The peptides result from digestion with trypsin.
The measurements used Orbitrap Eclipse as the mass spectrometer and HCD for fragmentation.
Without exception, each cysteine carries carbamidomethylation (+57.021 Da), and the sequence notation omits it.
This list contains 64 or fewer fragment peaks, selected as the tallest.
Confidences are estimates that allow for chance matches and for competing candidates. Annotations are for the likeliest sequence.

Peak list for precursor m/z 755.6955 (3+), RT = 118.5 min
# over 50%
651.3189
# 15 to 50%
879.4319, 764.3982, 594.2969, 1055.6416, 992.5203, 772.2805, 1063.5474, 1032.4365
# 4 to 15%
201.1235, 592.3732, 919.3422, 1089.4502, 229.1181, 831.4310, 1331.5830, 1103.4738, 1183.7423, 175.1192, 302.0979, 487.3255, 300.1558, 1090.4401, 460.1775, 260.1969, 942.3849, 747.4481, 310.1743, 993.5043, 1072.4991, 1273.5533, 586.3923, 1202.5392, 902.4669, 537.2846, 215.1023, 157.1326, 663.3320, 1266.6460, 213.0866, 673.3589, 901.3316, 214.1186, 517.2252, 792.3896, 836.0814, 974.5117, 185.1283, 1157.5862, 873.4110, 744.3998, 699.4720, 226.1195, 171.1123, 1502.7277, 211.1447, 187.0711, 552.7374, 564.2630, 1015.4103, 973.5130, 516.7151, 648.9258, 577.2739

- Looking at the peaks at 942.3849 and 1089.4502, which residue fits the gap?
  The interval measures 147.0653 and matches phenylalanine (F), residue mass 147.0684.

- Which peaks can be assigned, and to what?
  175.1192 -> y(1) +R | 537.2846 -> y(4) +TNF | 594.2969 -> y(5) +G | 651.3189 -> y(6) +G | 764.3982 -> y(7) +L | 879.4319 -> y(8) +D | 992.5203 -> y(9) +L | 1063.5474 -> y(10) +A | 171.1123 -> b(2) +GI | 942.3849 -> b(10) | 1089.4502 -> b(11) +F | 1202.5392 -> b(12) +L | 1273.5533 -> b(13) +A | 577.2739 -> y(5)-17 | 974.5117 -> y(9)-18 | 157.1326 -> int(LA-28) | 185.1283 -> int(LA) | 201.1235 -> int(LD-28) | 211.1447 -> int(IP) | 213.0866 -> int(PD) | 229.1181 -> int(LD) | 300.1558 -> int(ALD)

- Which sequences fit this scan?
  GIPDGSENGDFLALDLGGTNFR (prob. 99%)